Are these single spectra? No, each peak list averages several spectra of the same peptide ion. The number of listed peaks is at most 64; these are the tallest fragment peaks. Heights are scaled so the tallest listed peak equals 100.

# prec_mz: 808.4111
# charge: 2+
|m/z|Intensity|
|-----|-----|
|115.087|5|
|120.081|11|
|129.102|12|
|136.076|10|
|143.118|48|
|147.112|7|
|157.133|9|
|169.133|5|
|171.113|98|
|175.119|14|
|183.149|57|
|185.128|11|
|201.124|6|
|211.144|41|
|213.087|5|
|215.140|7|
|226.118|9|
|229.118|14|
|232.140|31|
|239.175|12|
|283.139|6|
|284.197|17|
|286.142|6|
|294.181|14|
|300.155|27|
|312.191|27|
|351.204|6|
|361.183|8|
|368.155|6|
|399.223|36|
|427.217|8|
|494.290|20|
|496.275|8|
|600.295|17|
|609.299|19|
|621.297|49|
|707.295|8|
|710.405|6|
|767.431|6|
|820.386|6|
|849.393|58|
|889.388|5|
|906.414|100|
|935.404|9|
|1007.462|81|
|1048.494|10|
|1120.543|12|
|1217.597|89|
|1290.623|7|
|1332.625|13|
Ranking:
1) VALDPLTGPMPYQ(+0.98)GR [firm, 99%]
Mods: deamidation on Q13 | Chemical formula: C72H114N18O22S | Backbone bonds with an ion: 11 of 14
Ion assignments:
y1 +R: 175.119
y2 +G: 232.140
y3 +Q(+0.98): 361.183
y5 +PY: 621.297
y7 +PM: 849.393
y8 +G: 906.414
y9 +T: 1007.462
y10 +L: 1120.543
y11 +P: 1217.597
y11^2: 609.299
y12 +D: 1332.625
b2 +VA: 171.113
b3 +L: 284.197
b4 +D: 399.223
b5 +P: 496.275
b7 +LT: 710.405
b8 +G: 767.431
y8-17: 889.388
y11-18^2: 600.295
a2: 143.118
int(AL-28): 157.133
int(PL-28): 183.149
int(AL): 185.128
int(LD-28): 201.124
int(PL): 211.144
int(DP): 213.087
int(LT): 215.140
int(LD): 229.118
int(PLT-18): 294.181
int(ALD): 300.155
int(PLT): 312.191
int(DPLT): 427.217
imm. Y: 136.076

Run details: Source species: Escherichia coli. Precursors were fragmented using HCD.